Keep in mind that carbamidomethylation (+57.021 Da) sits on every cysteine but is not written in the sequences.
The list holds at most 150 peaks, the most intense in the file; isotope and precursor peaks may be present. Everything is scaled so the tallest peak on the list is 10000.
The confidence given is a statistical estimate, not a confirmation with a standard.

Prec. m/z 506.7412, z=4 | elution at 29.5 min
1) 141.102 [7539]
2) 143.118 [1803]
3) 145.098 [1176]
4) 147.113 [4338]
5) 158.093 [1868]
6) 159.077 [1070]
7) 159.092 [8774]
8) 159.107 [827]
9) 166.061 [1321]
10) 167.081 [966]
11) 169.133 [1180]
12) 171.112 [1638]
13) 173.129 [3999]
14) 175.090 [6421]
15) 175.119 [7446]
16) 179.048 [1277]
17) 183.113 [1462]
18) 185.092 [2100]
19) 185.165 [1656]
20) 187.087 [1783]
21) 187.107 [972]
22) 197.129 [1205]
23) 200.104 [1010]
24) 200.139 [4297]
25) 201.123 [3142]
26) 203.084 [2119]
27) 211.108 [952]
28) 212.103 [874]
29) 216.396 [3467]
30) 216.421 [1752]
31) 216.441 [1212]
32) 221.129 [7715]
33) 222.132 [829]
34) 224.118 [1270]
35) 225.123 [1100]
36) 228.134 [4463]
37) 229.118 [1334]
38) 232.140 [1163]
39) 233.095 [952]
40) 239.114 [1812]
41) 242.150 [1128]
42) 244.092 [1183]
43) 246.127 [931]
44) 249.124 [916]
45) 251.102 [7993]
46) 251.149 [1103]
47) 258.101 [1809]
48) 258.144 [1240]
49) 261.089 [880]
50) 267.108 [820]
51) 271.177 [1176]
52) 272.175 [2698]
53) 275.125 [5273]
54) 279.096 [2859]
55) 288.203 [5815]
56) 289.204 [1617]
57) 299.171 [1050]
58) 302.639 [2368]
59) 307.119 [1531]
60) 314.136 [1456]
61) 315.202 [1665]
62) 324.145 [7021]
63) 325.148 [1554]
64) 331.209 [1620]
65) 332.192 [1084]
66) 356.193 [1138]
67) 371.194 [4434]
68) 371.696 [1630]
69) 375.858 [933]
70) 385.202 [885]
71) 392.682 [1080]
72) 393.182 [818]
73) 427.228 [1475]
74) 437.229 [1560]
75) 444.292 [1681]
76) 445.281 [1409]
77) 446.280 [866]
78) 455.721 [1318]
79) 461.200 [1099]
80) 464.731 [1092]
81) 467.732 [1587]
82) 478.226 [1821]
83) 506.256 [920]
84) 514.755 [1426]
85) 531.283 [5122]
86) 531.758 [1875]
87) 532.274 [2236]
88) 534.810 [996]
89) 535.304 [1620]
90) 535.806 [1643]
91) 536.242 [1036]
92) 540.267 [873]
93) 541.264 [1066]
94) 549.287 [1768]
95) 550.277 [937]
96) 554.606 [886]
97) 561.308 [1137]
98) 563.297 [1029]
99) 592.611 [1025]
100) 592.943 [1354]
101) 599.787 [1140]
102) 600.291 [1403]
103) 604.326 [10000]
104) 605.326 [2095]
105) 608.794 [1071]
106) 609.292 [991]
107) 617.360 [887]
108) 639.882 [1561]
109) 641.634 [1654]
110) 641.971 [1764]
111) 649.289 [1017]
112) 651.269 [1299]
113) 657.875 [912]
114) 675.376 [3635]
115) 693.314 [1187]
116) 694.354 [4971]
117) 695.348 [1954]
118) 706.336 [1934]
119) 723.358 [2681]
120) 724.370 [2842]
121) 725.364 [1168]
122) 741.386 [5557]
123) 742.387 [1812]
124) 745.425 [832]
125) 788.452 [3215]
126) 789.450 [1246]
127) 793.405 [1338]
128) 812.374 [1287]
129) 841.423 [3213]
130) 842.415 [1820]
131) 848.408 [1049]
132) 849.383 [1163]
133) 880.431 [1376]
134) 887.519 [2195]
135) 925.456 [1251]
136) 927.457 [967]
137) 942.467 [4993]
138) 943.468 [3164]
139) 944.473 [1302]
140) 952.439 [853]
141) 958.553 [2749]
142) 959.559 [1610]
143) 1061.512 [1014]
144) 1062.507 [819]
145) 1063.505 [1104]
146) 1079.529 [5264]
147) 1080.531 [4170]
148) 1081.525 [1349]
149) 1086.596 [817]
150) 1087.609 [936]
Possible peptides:
#1 TFDREYSPTWHCIVGR (prob. 99%)
PTMs: only the fixed ones
Chemical formula: C90H130N26O26S
Theoretical neutral mass: 2022.9370 Da
Intensity explained: 22%
From protein: Dynein light chain (EmuJ_000940500, A0A068YH99)
Position in protein: 45-60
Taxon: Echinococcus multilocularis
Measured neutral mass: 2022.936 Da
Assigned peaks: 158.09 (y_1-NH3), 159.09 (imm W), 175.12 (y_1), 221.13 (a_2), 222.13 (a_2 isotope), 232.14 (y_2), 249.12 (b_2), 331.21 (y_3), 371.19 (y_6 2+), 371.70 (y_6 2+ isotope), 375.86 (y_9 3+), 444.29 (y_4), 455.72 (y_7-NH3 2+), 514.76 (y_8 2+), 536.24 (internal REYS), 592.61 (y_14 3+), 592.94 (y_14 3+ isotope), 604.33 (y_5), 605.33 (y_5 isotope), 641.63 (y_15 3+), 641.97 (y_15 3+ isotope), 649.29 (b_5), 741.39 (y_6), 742.39 (y_6 isotope), 927.46 (y_7)

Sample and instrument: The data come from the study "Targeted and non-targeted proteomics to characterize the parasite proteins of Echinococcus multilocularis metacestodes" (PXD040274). In terms of species, the sample is from Echinococcus multilocularis. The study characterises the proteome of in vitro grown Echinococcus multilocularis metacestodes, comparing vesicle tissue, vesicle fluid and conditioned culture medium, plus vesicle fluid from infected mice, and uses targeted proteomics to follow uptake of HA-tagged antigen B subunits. Sample conditions: material: metacestode vesicle tissue; method: nanoLC C18, Q Exactive, data-dependent label-free. Peptides were produced with trypsin as the protease. The experiment used HCD for fragmentation.